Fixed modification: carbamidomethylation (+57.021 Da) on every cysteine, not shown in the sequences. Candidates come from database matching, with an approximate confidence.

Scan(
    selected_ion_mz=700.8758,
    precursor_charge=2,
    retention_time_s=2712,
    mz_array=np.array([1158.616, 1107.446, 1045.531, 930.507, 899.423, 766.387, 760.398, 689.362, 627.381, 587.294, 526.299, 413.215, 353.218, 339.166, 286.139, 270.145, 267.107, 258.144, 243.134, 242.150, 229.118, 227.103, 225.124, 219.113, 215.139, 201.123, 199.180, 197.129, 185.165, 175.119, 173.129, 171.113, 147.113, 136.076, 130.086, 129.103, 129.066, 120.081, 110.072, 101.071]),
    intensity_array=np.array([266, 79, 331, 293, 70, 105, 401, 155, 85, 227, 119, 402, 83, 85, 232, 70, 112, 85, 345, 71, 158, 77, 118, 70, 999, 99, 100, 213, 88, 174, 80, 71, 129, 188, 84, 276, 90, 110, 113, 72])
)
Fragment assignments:
* 110.072 = H immonium
* 129.103 = y1-H2O
* 130.086 = y1-NH3
* 136.076 = Y immonium
* 147.113 = y1
* 171.113 = GL internal
* 201.123 = LD-CO internal
* 215.139 = a2
* 225.124 = b2-H2O
* 229.118 = LD internal
* 242.150 = GLA internal
* 243.134 = b2
* 258.144 = y2-H2O
* 267.107 = HE internal
* 286.139 = LDG internal
* 413.215 = y3
* 526.299 = y4
* 689.362 = y5
* 760.398 = y6
* 930.507 = y8
* 1045.531 = y9
* 1158.616 = y10
Candidate: EILDGLAYIHEK
Match confidence: confident, 99%
Elemental formula: C64H101N15O20
Theoretical neutral mass: 1399.7347 Da
Precursor mass error: +1.7 ppm
Matched intensity: 73%
Backbone bonds with an ion: 8 of 11
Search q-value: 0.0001
Precursor neutral mass: 1399.737 Da

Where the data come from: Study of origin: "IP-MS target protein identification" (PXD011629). Sample conditions: material: SDS-PAGE gel band of immunoprecipitate; treatment: immunoprecipitation with monoclonal antibody; extract: antibody pull-down, in-gel digest. The sample was digested using trypsin. Fragmentation used: HCD.